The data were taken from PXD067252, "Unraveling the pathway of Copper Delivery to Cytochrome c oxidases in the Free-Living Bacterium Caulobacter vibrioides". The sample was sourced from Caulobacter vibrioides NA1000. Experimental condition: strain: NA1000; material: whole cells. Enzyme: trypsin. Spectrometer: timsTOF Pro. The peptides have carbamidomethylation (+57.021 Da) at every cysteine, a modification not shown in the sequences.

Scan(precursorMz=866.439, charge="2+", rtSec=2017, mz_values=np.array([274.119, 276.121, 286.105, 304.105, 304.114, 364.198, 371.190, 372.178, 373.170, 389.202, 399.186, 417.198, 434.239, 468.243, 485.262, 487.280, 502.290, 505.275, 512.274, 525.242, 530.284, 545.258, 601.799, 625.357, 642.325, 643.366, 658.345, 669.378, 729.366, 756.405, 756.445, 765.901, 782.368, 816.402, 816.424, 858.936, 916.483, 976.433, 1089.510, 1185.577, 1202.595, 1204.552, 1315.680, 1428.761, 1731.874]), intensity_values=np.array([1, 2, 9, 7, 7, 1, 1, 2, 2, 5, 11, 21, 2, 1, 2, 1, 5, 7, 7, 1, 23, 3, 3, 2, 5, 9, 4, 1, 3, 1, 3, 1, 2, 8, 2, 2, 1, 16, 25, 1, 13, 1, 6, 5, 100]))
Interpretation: SDTLIILCSSHAATSR
How sure: 0.99
Close rivals: none
Modifications: only the fixed ones
Bond coverage: 10 of 15
Protein match: Tetratricopeptide repeat family protein (CCNA_01479, A0A0H3C7F9)
Protein positions: 76-91
Precursor neutral mass: 1730.863 Da
Peak annotations: int(LC) at 274.12, a3 at 276.12, b3-H2O at 286.11, b3 at 304.11, a4 at 389.20, b4-H2O at 399.19, b4 at 417.20, y4 at 434.24, a5 at 502.29, y5 at 505.28, b5-H2O at 512.27, b5 at 530.28, y10++ at 545.26, y11++ at 601.80, b6-H2O at 625.36, y6 at 642.33, b6 at 643.37, y12++ at 658.35, y7 at 729.37, y14-H2O++ at 756.41, b7 at 756.45, y8 at 816.40, b8 at 916.48, y9 at 976.43, y10 at 1089.51, y11-NH3 at 1185.58, y11 at 1202.60, y12 at 1315.68, y13 at 1428.76, p at 1731.87